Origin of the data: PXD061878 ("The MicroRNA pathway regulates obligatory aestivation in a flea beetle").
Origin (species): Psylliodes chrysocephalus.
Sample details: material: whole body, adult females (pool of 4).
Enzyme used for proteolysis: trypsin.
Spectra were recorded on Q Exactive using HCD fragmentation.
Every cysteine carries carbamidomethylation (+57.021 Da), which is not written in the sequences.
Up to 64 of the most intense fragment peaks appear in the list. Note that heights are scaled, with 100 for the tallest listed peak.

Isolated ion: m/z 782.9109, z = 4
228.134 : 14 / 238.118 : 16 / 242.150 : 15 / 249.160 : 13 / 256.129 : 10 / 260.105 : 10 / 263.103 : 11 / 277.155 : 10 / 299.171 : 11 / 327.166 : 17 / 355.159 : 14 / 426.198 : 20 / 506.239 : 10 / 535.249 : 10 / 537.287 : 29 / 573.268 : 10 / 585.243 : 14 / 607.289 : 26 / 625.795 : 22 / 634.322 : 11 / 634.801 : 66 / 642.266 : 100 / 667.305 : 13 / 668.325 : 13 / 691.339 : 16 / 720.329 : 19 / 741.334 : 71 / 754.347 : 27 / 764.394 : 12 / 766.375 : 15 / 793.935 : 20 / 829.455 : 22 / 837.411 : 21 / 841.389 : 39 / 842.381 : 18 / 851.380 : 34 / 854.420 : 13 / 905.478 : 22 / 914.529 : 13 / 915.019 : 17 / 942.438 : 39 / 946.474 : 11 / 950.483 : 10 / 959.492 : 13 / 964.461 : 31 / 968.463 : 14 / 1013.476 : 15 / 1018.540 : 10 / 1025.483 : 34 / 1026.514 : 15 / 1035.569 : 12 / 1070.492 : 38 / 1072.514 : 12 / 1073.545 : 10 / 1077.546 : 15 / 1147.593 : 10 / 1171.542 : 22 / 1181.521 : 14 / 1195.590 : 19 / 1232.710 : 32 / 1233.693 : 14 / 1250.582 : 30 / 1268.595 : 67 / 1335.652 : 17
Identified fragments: 228.134 is internal GIG, 355.159 is internal PQE, 426.198 is internal PQEA, 585.243 is y4, 642.266 is y5, 741.334 is y6, 793.935 is b14(2+), 829.455 is b15(2+), 854.420 is y7, 968.463 is y8, 1025.483 is y9, 1195.590 is y11, 1232.710 is b11
First choice: TAIQLLNLHDLPQEAYLGIGNLVGSYCR (0.90)
Molecular formula: C139H222N38O42S | Theoretical neutral mass: 3127.6125 Da | Mass error: +0.7 ppm | Backbone bonds with an ion: 10 of 27 | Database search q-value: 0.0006 | Organism: Psylliodes chrysocephalus | Order not fixed by the main ion series: T1-L11, P12-E14, Y16-L17, G18-I19, S25-R28